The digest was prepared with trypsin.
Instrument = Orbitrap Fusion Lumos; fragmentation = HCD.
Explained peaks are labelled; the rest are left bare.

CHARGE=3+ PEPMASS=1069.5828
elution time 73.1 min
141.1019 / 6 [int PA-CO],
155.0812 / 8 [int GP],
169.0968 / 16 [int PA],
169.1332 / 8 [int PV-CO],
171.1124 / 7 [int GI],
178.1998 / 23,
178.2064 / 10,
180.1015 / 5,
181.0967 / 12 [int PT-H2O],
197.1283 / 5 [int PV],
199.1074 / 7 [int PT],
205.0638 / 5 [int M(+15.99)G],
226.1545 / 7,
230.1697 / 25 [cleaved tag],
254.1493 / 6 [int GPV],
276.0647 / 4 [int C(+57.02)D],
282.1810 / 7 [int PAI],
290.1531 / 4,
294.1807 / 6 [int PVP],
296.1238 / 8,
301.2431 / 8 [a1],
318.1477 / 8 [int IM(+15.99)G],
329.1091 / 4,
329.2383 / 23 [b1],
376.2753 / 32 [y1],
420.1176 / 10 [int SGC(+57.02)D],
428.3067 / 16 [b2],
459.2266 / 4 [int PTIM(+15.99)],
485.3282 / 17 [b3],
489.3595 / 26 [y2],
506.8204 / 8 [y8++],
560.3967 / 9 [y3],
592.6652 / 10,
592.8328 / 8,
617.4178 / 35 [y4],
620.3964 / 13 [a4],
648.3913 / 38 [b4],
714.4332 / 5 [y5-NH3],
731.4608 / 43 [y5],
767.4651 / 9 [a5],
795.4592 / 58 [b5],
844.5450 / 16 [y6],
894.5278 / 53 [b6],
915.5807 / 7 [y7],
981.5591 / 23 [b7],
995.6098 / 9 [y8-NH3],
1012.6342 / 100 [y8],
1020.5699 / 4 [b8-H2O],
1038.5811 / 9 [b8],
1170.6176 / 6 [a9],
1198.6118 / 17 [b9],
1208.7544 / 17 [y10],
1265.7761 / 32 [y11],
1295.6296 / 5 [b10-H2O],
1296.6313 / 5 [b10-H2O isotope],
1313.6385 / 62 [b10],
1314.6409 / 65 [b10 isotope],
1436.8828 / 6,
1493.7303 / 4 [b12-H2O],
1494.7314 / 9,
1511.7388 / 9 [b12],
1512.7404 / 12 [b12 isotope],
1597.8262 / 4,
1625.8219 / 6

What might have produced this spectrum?
1) (+229.16)-VVGYFVSGC(+57.02)DPTIM(+15.99)GIGPVPAINGALK(+229.16) (99%)

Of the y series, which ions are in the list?
y1, y2, y3, y4, y5, y6, y7, y8, y10 and y11.

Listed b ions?
b1, b2, b3, b4, b5, b6, b7, b8, b9, b10 and b12.